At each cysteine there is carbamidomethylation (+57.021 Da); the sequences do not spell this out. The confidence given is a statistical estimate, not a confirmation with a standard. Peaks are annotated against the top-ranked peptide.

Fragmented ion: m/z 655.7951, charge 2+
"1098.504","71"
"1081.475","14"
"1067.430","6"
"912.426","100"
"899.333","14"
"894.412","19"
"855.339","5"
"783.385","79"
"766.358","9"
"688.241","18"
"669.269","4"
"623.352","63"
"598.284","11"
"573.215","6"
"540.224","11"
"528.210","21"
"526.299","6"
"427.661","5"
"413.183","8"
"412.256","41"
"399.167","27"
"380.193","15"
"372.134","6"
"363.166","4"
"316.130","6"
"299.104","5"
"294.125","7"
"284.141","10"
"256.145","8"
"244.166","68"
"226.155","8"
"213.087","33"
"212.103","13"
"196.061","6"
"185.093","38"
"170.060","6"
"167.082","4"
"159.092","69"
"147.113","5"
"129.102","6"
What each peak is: 912.43 y8+, 783.39 y7+, 1098.50 y9+, 159.09 Imm-W, 244.17 y2+, 623.35 y6+, 412.26 y4+, 185.09 a2+, 213.09 b2+, 399.17 b3+, 528.21 b4+, 894.41 y8-H2O+, 688.24 b5+, 380.19 int PNPA, 899.33 b7+, 1081.48 y9-NH3+, 212.10 int PN, 598.28 y10++, 284.14 int PW, 766.36 y7-NH3+, 413.18 int PWE, 226.16 y2-H2O+, 256.15 int PW-CO, 573.22 int PWEC, 1067.43 b9+, 372.13 int CPN, 526.30 y5+, 316.13 int WE, 129.10 y1-H2O+, 147.11 y1+
ID: DPWECPNPAPK, 99%
Modifications: only the fixed ones
Elemental formula: C58H83N15O18S
Calculated mass: 1309.5761 Da
Precursor mass error: -0.4 ppm
Measured neutral mass: 1309.576 Da

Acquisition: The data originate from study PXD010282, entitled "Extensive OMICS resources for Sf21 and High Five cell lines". The study's record names Spodoptera frugiperda and Trichoplusia ni. Experimental condition: strain: High Five; material: cells; extract: tryptic peptides, high pH reversed-phase prefractionated; method: MaxQuant Andromeda peak list, HCD FTMS. The peptides result from digestion with trypsin. Fragments with a clear isotope pattern were recalculated as singly charged ions.